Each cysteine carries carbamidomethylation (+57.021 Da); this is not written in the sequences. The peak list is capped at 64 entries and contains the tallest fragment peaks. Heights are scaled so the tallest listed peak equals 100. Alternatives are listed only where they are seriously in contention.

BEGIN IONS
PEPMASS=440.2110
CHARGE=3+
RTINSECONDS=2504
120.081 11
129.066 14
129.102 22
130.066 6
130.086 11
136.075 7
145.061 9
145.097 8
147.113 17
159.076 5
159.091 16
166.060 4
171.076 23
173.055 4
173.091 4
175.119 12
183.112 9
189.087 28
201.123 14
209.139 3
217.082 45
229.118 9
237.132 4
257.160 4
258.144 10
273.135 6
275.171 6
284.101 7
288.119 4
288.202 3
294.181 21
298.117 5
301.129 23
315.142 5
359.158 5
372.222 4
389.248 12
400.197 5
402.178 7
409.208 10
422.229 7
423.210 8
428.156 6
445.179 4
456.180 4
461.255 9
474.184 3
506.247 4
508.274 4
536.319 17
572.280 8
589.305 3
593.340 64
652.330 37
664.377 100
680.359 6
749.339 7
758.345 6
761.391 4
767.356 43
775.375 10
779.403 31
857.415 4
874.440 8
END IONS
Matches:
1. [Carbamyl]-TYHVGEQWQK (fair)
Neutral mass: 1317.611 Da
Peak annotations: y_1-H2O = 129.102, y_1-NH3 = 130.086, Y immonium = 136.075, b_1 = 145.061, y_1 = 147.113, W immonium = 159.091, y_2-H2O = 257.160, y_2-NH3 = 258.144, y_2 = 275.171, b_3 = 445.179, y_3 = 461.255, y_8++ = 506.247, y_4-NH3 = 572.280, y_4 = 589.305, y_6-NH3 = 758.345, y_6 = 775.375, y_7-NH3 = 857.415, y_7 = 874.440

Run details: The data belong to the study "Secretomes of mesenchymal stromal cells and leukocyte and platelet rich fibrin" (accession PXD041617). The sample was prepared from Homo sapiens. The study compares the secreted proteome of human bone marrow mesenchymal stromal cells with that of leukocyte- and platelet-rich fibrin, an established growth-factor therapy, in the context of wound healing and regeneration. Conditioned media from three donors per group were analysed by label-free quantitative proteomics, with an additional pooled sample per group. Experimental condition: material: L-PRF conditioned medium; extract: conditioned medium, 3 kDa ultrafiltration. The digest was prepared with trypsin. Recorded with HCD fragmentation (instrument: LTQ Orbitrap Elite).